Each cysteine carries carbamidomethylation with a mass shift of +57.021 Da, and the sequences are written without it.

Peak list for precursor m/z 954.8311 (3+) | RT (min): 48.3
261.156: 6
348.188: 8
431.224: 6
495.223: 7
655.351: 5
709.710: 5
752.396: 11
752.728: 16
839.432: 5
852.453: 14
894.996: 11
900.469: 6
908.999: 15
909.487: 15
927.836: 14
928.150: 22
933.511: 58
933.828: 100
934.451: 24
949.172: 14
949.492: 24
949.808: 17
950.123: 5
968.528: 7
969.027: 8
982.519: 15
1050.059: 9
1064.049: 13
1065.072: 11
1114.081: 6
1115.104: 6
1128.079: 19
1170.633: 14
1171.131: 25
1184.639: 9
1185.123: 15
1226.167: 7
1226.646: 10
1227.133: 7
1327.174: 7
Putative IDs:
#1 SRVTFQLKAERSYHIFYQIM[Oxidation]SNK (confidence 90%)
Precursor mass error: +2.4 ppm | Matched intensity: 23% | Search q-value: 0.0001 | Order not fixed by the main ion series: S1-H14, N22-K23
Annotation:
- y2+ +NK, 261.156
- y3+ +S, 348.188
- y4+ +M[Oxidation], 495.223
- b14++, 852.453
- b15++ +I, 908.999
- b16++ +F, 982.519
- b17++ +Y, 1064.049
- b18++ +Q, 1128.079
- b19++ +I, 1184.639
- y4-CH4SO+, 431.224
- b15-NH3++, 900.469
- prec-NH3+++, 949.172

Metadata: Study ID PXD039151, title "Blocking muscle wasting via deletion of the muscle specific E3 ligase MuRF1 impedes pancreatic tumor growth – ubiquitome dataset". The analysed material came from Mus musculus. Sample details: material: tibialis anterior muscle (pooled); extract: diGly (K-ε-GG) ubiquitin remnant peptide enrichment. The proteins had been digested by trypsin. The peptide ions were fragmented by HCD; the mass spectrometer was Orbitrap Fusion Lumos.